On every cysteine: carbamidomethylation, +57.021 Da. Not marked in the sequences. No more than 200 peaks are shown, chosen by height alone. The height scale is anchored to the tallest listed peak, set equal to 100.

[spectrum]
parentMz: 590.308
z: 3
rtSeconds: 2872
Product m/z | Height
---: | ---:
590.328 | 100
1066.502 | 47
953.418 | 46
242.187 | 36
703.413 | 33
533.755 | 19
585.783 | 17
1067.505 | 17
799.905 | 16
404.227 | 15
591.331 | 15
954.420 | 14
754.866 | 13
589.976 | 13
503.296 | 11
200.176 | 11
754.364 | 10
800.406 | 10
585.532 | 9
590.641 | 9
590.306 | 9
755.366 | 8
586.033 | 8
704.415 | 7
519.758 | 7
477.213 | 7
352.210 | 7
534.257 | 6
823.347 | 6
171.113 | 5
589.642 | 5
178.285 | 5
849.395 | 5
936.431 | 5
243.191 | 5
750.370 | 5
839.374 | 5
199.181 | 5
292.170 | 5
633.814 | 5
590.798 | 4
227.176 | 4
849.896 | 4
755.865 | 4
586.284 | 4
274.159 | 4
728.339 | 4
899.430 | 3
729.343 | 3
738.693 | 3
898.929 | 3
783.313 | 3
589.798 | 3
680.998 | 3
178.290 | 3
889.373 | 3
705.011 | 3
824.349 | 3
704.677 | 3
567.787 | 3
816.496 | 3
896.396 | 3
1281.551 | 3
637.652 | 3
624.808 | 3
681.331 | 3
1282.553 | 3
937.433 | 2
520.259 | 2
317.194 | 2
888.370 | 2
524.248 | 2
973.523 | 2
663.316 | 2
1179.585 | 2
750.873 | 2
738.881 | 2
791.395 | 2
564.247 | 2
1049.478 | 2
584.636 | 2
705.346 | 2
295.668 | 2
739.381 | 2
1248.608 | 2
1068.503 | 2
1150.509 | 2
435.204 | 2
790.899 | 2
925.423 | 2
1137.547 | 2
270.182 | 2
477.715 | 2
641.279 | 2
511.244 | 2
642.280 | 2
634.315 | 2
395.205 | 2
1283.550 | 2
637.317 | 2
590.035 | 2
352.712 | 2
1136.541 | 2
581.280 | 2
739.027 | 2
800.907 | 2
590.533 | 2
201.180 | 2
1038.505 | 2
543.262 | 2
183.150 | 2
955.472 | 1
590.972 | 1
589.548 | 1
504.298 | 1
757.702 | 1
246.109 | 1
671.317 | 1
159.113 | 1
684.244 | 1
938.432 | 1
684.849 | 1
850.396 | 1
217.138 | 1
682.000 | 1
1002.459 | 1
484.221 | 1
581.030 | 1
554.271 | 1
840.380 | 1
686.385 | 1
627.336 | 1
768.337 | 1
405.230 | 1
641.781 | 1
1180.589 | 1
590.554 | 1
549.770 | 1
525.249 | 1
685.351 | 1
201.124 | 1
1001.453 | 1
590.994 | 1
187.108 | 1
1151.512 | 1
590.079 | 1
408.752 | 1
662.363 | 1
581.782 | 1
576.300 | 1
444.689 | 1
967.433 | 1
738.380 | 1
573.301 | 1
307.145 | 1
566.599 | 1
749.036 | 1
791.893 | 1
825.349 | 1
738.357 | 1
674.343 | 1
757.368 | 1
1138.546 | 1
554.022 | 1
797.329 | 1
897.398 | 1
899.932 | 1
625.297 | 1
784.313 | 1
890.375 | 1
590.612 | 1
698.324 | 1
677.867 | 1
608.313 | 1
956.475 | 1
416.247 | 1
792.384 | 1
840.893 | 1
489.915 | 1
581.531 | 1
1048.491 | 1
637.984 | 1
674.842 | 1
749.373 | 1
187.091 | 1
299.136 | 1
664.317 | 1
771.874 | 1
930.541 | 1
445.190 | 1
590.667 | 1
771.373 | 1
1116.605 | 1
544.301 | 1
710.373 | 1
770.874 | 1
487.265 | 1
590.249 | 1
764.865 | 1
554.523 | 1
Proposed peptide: AVVMDHDANIISVSQR[Methyl]
Probability: 90%
Could also be: none close
Theoretical neutral mass: 1767.8938 Da | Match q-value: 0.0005 | Protein's organism: Escherichia coli | Order not shown by the fragments: A1-V2
Explained peaks:
317.194  y2 +QR[Methyl]
404.227  y3 +S
503.296  y4 +V
295.668  y5 2+ +S
703.413  y6 +I
352.210  y6 2+
816.496  y7 +I
408.752  y7 2+
930.541  y8 +N
1116.605  y10 +DA
627.336  y11 2+ +H
684.849  y12 2+ +D
750.370  y13 2+ +M
799.905  y14 2+ +V
171.113  b2 +AV
270.182  b3 +V
768.337  b7
839.374  b8 +A
953.418  b9 +N
477.213  b9 2+
1066.502  b10 +I
533.755  b10 2+
1179.585  b11 +I
633.814  b12 2+ +S
790.899  b15 2+ +VSQ
573.301  y5-NH3
686.385  y6-NH3
791.395  y14-NH3 2+
1048.491  b10-H2O
1049.478  b10-NH3
1248.608  b12-H2O
624.808  b12-H2O 2+
625.297  b12-NH3 2+
674.343  b13-H2O 2+
242.187  a3
925.423  a9
1038.505  a10
584.636  parent-NH3 3+
590.306  parent 3+
159.113  SV-CO internal
187.108  SV internal
199.181  II-CO internal
201.124  IS internal
227.176  II internal
243.191  a3 isotope
352.712  y6 2+ isotope
405.230  y3 isotope
477.715  b9 2+ isotope
504.298  y4 isotope
534.257  b10 2+ isotope
634.315  b12 2+ isotope
674.842  b13-H2O 2+ isotope
685.351  y12 2+ isotope
704.415  y6 isotope
750.873  y13 2+ isotope
791.893  y14-NH3 2+ isotope
800.406  y14 2+ isotope
800.907  y14 2+ 2nd isotope
840.380  b8 isotope
954.420  b9 isotope
1067.505  b10 isotope
1068.503  b10 2nd isotope
1180.589  b11 isotope

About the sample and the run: The specimen is from Escherichia coli. The sample: fraction: peptide SEC fraction 9. The digestion used trypsin. Instrument used: Orbitrap Fusion Lumos. Fragmentation used: HCD.